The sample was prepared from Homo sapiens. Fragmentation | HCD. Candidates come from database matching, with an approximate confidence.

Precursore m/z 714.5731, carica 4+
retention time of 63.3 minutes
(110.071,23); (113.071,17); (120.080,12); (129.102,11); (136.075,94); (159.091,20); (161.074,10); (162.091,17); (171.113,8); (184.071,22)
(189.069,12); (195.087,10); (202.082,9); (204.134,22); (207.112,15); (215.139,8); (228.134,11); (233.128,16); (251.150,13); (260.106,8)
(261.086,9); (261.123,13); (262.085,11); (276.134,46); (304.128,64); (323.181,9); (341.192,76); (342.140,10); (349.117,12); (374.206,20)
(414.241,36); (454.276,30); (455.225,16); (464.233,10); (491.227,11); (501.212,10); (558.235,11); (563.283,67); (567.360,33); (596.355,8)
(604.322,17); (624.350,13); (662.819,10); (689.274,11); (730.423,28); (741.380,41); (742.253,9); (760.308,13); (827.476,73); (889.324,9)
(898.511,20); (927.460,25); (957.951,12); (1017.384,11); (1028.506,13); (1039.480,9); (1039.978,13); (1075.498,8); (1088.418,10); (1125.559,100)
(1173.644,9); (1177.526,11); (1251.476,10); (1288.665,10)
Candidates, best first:
- GSGM[Oxidation]GLGMAYSNC[Carbamidomethyl]QHDFQAPYLLHGK: 98%
Formula: C123H183N35O38S3
Calculated monoisotopic mass: 2854.2625 Da
Error: +0.3 ppm
Matched intensity: 61%
Bond coverage: 13 of 25
Protein match: MICOS complex subunit MIC10 (MICOS10, Q5TGZ0)
Measured neutral mass: 2854.263 Da
Order not fixed by the main ion series: G1-G3, G5-A9, S11-H15, F17-Q18, G25-K26
Interpreted peaks: 110.07 -> Imm-H | 120.08 -> Imm-F | 129.10 -> y1-H2O | 136.08 -> Imm-Y | 161.07 -> int GM-CO | 171.11 -> int GL | 184.07 -> b3-H2O | 189.07 -> int GM | 195.09 -> int HG | 202.08 -> b3 | 204.13 -> y2 | 228.13 -> int GLG | 233.13 -> int PY-CO | 251.15 -> int LH | 260.11 -> int GMA | 261.12 -> int PY | 262.09 -> int GM[Oxidation]G | 276.13 -> int FQ | 323.18 -> y3-H2O | 341.19 -> y3 | 342.14 -> b5-CH4SO | 349.12 -> b4 | 374.21 -> int PYL | 414.24 -> y7^2 | 454.28 -> y4 | 455.23 -> b6-CH4SO | 501.21 -> b6-H2O | 558.24 -> b7-H2O | 567.36 -> y5 | 624.35 -> int PYLLH | 689.27 -> b8-H2O | 730.42 -> y6 | 760.31 -> b9-H2O | 827.48 -> y7 | 898.51 -> y8 | 957.95 -> y16^2 | 1039.48 -> y17^2 | 1039.98 -> y17^2 M+1 | 1173.64 -> y10 | 1288.67 -> y11